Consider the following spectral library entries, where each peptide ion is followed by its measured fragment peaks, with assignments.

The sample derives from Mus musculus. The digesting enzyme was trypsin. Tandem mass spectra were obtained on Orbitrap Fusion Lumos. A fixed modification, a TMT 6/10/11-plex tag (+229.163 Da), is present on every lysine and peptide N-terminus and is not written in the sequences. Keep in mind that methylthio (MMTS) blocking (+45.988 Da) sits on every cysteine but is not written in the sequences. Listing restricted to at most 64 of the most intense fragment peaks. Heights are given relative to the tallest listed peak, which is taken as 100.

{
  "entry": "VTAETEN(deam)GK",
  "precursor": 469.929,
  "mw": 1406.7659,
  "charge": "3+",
  "peaks": [[102.055, 28, "imm. E"], [140.071, 2], [145.061, 3], [167.081, 4], [176.159, 2], [185.092, 4], [195.076, 6], [203.102, 9, "int ET-CO"], [213.087, 7, "int ET-H2O"], [217.152, 5, "y2++"], [227.066, 4], [230.170, 22, "cleaved tag"], [231.097, 6, "int ET"], [265.660, 3], [274.666, 8, "y3++"], [283.104, 2], [284.088, 2], [289.810, 2], [301.244, 8, "a1"], [312.171, 3], [313.244, 7], [316.797, 10], [317.805, 3], [329.239, 18, "b1"], [330.182, 2, "y4-H2O++"], [330.270, 2], [334.807, 9], [343.208, 3], [350.179, 4], [357.205, 4], [361.794, 19], [363.736, 2], [376.276, 30, "y1"], [379.805, 15], [386.260, 3], [395.800, 6], [406.792, 16], [407.729, 6], [412.276, 7, "b2-H2O"], [413.810, 2], [420.789, 4], [424.802, 19], [430.286, 31, "b2"], [433.297, 69, "y2"], [457.297, 4], [473.328, 11, "a3"], [483.312, 5, "b3-H2O"], [487.810, 3], [501.323, 65, "b3"], [530.313, 7, "y3-H2O"], [531.297, 6, "y3-NH3"], [547.321, 3], [548.324, 100, "y3"], [602.371, 18, "a4"], [630.366, 79, "b4"], [659.356, 14, "y4-H2O"], [677.366, 16, "y4"], [687.387, 6], [703.418, 7, "a5"], [713.402, 33, "b5-H2O"], [731.413, 24, "b5"], [778.414, 2, "y5"], [832.461, 2, "a6"], [860.455, 4, "b6"]]
}
Certainty: confident, 99%